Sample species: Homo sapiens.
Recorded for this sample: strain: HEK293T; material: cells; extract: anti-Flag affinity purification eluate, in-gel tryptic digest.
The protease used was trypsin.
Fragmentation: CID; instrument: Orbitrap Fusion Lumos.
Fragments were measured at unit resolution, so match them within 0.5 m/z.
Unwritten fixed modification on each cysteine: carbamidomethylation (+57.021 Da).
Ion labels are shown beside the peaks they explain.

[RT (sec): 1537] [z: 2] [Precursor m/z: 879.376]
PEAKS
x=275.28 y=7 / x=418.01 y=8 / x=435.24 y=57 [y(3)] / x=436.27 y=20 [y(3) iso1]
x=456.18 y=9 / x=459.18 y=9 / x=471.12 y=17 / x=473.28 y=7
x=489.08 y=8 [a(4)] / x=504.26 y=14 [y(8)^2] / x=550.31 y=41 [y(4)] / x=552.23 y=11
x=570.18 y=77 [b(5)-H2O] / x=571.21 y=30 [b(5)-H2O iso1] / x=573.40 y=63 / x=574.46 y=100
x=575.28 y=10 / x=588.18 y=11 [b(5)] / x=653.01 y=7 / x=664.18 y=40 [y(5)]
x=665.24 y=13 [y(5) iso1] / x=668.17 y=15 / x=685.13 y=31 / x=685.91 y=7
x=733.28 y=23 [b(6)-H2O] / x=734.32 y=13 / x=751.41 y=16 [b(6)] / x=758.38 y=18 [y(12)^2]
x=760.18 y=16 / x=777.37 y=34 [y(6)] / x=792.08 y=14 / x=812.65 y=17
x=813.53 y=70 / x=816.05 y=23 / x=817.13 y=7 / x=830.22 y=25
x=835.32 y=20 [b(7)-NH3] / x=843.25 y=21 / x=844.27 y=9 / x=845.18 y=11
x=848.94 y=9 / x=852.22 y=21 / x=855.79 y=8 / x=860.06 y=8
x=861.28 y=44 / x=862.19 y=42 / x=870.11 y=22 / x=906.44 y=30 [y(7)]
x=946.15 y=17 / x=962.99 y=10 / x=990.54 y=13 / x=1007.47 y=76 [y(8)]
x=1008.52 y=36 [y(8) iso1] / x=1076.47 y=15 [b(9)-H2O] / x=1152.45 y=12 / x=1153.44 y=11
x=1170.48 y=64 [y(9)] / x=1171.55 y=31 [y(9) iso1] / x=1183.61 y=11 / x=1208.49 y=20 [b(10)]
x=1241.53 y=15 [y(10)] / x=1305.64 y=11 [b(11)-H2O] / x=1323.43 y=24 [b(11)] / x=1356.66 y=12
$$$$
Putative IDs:
1) EICNAYTELNDPM(diox)R [good]
Modifications: dioxidation on M13 | Elemental formula: C71H112N20O28S2 | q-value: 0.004 | Source protein: Lysine--tRNA ligase (KARS1, Q15046) | Location: 494-507 | Organism: Homo sapiens | Stretches of unproven order: E1-I2, C3-N4, P12-R14